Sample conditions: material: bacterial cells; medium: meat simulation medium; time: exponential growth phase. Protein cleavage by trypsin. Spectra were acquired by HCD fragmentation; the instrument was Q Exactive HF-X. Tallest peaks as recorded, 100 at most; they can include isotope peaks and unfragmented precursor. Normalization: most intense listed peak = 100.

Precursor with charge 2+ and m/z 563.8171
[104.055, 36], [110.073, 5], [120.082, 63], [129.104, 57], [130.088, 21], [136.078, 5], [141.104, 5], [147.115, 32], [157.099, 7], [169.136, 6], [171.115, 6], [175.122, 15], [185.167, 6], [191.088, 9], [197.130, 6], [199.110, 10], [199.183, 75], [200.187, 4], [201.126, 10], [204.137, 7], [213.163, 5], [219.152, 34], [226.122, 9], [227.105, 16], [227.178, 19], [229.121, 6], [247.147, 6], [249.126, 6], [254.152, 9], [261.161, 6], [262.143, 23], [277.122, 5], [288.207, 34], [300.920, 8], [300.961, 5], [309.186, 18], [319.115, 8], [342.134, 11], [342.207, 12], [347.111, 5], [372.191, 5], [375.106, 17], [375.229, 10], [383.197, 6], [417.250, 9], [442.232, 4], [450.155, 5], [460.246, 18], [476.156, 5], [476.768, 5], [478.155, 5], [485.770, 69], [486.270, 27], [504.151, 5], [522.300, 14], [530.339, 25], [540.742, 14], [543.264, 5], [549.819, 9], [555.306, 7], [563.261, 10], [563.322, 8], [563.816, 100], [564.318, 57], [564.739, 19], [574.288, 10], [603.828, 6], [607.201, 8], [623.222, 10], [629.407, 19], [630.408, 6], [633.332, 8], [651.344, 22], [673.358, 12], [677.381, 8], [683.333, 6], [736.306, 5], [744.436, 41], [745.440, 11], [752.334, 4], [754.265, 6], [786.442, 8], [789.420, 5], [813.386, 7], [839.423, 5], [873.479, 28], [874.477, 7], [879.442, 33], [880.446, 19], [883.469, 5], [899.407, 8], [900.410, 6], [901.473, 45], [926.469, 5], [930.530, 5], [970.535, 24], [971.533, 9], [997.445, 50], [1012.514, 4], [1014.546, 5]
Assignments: 175.122 is y1 +R | 288.207 is y2 +I | 417.250 is y3 +E | 530.339 is y4 +L | 629.407 is y5 +V | 744.436 is y6 +D | 873.479 is y7 +E | 970.535 is y8 +P | 485.770 is y8++ | 254.152 is b2 +K(+27.99)P | 383.197 is b3 +E | 839.423 is b7 | 476.768 is y8-H2O++ | 129.104 is a1 | 555.306 is prec-NH3++ | 563.816 is prec++ | 342.134 is internal-PED | 342.207 is internal-VLE | 683.333 is internal-PEDVLE | 486.270 is y8++ M+1 | 564.318 is prec++ M+1 | 630.408 is y5 M+1 | 745.440 is y6 M+1 | 874.477 is y7 M+1 | 971.533 is y8 M+1
Putative peptide: K(+27.99)PEDVLEIR
Match probability: 60%
Alternative assignments: (+27.99)-KPEDVLEIR (25%)
The site of the modification is ambiguous.
Observed mass: 1125.620 Da